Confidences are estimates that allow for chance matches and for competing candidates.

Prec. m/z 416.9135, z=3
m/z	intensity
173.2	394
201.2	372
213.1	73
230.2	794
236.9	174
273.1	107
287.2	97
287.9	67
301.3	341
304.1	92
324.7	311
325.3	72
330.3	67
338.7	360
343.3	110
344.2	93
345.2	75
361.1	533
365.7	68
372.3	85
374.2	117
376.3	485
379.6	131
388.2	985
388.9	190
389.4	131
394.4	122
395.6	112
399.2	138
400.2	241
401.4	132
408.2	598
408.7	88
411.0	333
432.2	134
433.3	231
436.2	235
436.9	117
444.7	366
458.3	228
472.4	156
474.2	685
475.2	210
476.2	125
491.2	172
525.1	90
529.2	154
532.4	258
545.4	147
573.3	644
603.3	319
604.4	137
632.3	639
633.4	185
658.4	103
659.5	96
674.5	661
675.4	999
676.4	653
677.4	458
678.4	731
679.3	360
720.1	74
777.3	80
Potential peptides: {"NK[+229.1629]GFVLGER": 0.99}
PTMs: a TMT 6/10/11-plex tag on K2; Formula: C53[13C]4H94N15[15N]O15; Theoretical neutral mass: 1247.7189 Da; Precursor error: -0.2 ppm; Backbone bonds with an ion: 6 of 8; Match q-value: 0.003; Neutral mass: 1247.719 Da; Stretches of unproven order: N1-K2, E8-R9
Identified fragments:
173.2	394	?
201.2	372	?
213.1	73	?
230.2	794	?
236.9	174	b2++
273.1	107	?
287.2	97	y5++ or y2-NH3
287.9	67	?
301.3	341	?
304.1	92	y2
324.7	311	?
325.3	72	?
330.3	67	?
338.7	360	b4++
343.3	110	?
344.2	93	?
345.2	75	?
361.1	533	y3
365.7	68	?
372.3	85	?
374.2	117	?
376.3	485	?
379.6	131	?
388.2	985	b5++
388.9	190	?
389.4	131	?
394.4	122	?
395.6	112	?
399.2	138	?
400.2	241	?
401.4	132	?
408.2	598	?
408.7	88	?
411.0	333	precursor-H2O+++
432.2	134	?
433.3	231	?
436.2	235	?
436.9	117	?
444.7	366	b6++
458.3	228	?
472.4	156	b2
474.2	685	y4
475.2	210	y4 13C
476.2	125	?
491.2	172	?
525.1	90	?
529.2	154	b3
532.4	258	?
545.4	147	?
573.3	644	y5
603.3	319	?
604.4	137	?
632.3	639	?
633.4	185	?
658.4	103	?
659.5	96	?
674.5	661	?
675.4	999	?
676.4	653	?
677.4	458	?
678.4	731	?
679.3	360	?
720.1	74	?
777.3	80	y7

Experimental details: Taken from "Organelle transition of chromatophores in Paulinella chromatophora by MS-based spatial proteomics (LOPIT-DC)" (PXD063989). Sample organism: Paulinella chromatophora. Conditions of this sample: material: cells; channels: 10 differential centrifugation fractions plus whole cell lysate. Protease: trypsin. Recorded with CID fragmentation (instrument: Orbitrap Fusion Lumos). Low-resolution MS/MS; allow 0.5 m/z on fragment masses.